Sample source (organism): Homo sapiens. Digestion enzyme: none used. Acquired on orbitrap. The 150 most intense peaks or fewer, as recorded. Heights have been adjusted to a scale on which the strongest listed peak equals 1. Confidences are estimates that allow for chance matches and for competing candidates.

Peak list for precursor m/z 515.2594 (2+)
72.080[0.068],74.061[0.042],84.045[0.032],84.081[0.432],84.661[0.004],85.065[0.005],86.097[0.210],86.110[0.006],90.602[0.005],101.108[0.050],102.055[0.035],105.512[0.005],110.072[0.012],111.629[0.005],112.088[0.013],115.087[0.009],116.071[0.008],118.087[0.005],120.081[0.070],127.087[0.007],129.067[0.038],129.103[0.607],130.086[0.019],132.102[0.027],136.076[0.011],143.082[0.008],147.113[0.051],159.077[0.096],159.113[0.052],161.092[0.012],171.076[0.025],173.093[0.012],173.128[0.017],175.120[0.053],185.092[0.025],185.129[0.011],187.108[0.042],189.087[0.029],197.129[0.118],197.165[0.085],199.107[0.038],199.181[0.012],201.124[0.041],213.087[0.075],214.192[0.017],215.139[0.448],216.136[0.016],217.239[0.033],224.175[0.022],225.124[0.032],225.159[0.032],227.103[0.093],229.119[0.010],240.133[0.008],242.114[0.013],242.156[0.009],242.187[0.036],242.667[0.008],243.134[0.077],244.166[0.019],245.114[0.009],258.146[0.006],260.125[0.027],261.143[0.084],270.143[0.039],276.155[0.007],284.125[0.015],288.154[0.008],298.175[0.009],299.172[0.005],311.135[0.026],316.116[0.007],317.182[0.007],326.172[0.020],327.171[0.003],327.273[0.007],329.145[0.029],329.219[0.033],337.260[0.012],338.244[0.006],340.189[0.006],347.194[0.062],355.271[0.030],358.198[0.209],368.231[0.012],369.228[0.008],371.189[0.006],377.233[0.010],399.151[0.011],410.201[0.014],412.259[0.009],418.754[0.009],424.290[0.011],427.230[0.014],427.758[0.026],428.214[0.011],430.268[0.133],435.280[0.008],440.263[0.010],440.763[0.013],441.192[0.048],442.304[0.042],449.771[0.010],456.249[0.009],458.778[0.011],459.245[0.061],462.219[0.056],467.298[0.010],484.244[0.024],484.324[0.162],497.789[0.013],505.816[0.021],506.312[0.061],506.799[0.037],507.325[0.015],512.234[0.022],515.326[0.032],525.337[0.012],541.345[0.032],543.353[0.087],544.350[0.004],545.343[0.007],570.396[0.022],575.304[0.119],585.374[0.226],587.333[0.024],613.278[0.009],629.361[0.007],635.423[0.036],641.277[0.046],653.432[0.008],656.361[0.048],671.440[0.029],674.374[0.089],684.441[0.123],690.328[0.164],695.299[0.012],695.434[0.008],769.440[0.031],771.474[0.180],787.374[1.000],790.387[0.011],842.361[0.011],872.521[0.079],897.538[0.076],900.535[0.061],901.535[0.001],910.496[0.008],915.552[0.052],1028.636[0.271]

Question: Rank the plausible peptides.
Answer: EIPDIDAEK [0.99]

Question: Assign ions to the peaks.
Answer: 84.05 = imm(E-H2O) | 84.08 = imm(K-NH3) | 86.10 = imm(L/I) | 101.11 = imm(K) | 102.06 = a1 | 129.10 = y1-H2O | 130.09 = y1-NH3 | 147.11 = y1 | 215.14 = a2 | 225.12 = b2-H2O | 243.13 = b2 | 258.15 = y2-H2O | 276.16 = y2 | 288.15 = y5 2+ | 316.12 = int. DAE | 326.17 = int. IPD | 340.19 = b3 | 347.19 = y3 | 462.22 = y4 | 512.23 = int. PDIDA | 575.30 = y5 | 641.28 = int. PDIDAE | 690.33 = y6
Apparently also in the isolation window: KLLSKTPEL/2 at m/z 514.82, with 132.10 = y1 | 242.19 = b2 | 261.14 = y2 | 355.27 = b3 | 358.20 = y3 | 442.30 = b4 | 459.25 = y4 | 570.40 = b5 | 674.37 = y6 | 897.54 = b8 | 900.54 = y8